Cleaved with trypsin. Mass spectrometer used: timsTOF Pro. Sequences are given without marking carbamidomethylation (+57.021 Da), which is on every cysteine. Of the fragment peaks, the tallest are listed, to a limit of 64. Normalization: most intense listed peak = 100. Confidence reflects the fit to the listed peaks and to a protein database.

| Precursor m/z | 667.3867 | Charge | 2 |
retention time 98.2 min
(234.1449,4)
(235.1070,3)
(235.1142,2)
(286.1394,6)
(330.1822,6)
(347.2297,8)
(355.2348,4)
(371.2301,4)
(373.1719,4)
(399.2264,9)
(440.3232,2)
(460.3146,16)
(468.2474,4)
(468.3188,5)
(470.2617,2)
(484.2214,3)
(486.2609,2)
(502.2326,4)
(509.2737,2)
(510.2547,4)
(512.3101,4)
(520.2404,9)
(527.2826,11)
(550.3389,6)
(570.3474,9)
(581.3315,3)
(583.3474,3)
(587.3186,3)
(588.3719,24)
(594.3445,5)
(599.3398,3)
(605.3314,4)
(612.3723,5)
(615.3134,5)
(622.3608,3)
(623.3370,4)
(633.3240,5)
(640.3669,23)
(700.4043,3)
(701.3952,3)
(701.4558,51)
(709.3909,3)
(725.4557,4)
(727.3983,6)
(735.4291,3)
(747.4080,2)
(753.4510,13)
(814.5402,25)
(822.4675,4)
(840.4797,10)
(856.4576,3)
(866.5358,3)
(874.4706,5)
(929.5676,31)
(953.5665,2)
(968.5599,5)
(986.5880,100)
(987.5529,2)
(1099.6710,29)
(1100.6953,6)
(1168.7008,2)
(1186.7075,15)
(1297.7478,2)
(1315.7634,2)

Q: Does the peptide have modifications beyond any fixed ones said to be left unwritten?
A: Modifications to report: none.

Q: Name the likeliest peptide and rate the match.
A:
1) FSIGDILQIISK, 0.99

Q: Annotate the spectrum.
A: 234.1449: y2, 235.1070: b2, 286.1394: IGD internal, 330.1822: b3-H2O, 347.2297: y3, 355.2348: ILQ internal, 373.1719: SIGD internal, 399.2264: IGDI internal, 460.3146: y4, 468.3188: ILQI internal, 470.2617: DILQ internal, 502.2326: b5-H2O, 520.2404: b5, 550.3389: y10++, 588.3719: y5, 605.3314: a6, 615.3134: b6-H2O, 633.3240: b6, 701.4558: y6, 814.5402: y7, 856.4576: b8-H2O, 874.4706: b8, 929.5676: y8, 986.5880: y9, 987.5529: b9, 1099.6710: y10, 1168.7008: y11-H2O, 1186.7075: y11

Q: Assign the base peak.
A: The peak at m/z 986.5880 belongs to y9, i.e. the last 9 residues (GDILQIISK), charge 1+.

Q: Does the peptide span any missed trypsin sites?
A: Count: 0.

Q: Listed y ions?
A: y2, y3, y4, y5, y6, y7, y8, y9, y10 and y11.